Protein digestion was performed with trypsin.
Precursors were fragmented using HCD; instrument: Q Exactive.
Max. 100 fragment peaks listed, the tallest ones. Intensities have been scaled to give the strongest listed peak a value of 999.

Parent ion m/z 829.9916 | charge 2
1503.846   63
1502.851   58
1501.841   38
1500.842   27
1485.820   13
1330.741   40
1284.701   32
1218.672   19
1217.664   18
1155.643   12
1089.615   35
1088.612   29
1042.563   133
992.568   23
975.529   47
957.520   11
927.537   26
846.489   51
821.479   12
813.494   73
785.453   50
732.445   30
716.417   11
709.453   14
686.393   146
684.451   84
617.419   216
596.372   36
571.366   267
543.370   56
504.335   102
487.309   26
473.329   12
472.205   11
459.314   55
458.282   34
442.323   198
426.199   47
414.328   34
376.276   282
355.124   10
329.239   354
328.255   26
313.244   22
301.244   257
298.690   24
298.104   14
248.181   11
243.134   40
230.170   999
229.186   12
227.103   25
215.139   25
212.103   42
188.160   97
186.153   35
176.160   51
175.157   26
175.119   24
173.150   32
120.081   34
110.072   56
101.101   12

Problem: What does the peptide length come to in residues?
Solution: The peptide has 10 residues.

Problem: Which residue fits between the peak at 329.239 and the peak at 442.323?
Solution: Peak-to-peak difference 113.084; matches leucine or isoleucine (L/I), residue mass 113.084.

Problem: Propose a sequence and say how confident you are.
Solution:
* [+229.1629]-VLELENDLQK[+229.1629] (secure, 99%)

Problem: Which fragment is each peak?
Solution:
376.276	y1
504.335	y2
617.419	y3
732.445	y4
846.489	y5
975.529	y6
1088.612	y7
1217.664	y8
1330.741	y9
329.239	b1
442.323	b2
571.366	b3
684.451	b4
813.494	b5
927.537	b6
1042.563	b7
1155.643	b8
487.309	y2-17
957.520	y6-18
301.244	a1
414.328	a2
543.370	a3
821.479	parent-17(2+)
215.139	int LE-28
243.134	int LE
472.205	int LEND
230.170	whole tag
1089.615	y7 iso1
1218.672	y8 iso1

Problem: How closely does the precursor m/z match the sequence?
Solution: That is an error of +1.8 ppm, since the calculated m/z is 829.9901.

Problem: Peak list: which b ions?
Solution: b1, b2, b3, b4, b5, b6, b7 and b8.